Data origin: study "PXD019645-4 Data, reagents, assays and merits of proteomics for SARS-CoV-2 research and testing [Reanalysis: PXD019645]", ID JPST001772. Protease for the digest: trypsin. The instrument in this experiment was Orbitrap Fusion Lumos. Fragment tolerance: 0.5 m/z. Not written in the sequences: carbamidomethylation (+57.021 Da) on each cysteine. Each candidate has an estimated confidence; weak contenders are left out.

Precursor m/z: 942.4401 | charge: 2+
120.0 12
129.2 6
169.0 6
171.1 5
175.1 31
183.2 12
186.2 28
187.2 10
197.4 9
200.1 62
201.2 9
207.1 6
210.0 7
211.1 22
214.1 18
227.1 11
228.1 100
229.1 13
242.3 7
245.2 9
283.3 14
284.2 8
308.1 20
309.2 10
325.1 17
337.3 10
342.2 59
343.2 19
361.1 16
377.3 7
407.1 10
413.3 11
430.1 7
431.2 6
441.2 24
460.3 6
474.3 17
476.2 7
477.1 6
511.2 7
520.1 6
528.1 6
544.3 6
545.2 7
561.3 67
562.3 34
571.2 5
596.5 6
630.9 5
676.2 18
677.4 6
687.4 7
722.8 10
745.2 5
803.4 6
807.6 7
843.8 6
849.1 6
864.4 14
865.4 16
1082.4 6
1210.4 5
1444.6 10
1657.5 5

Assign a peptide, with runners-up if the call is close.
1. NLNVSFQGCGMDSLSVR, probability 99%

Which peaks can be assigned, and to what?
120.0  F immonium
175.1  y1
200.1  a2
210.0  b2-H2O
211.1  b2-NH3
228.1  b2
325.1  b3-NH3
342.2  b3
361.1  y3
413.3  a4
441.2  b4
474.3  y4
511.2  b5-NH3
544.3  y5-NH3
561.3  y5
676.2  y6
722.8  y13²⁺
803.4  b7
864.4  y8

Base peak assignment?
The peak at m/z 228.1 belongs to b2, i.e. the first 2 residues (NL), charge 1+.

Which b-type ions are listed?
b2, b3, b4 and b7.

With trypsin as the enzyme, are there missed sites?
No.

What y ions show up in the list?
y1, y3, y4, y5, y6, y8 and y13.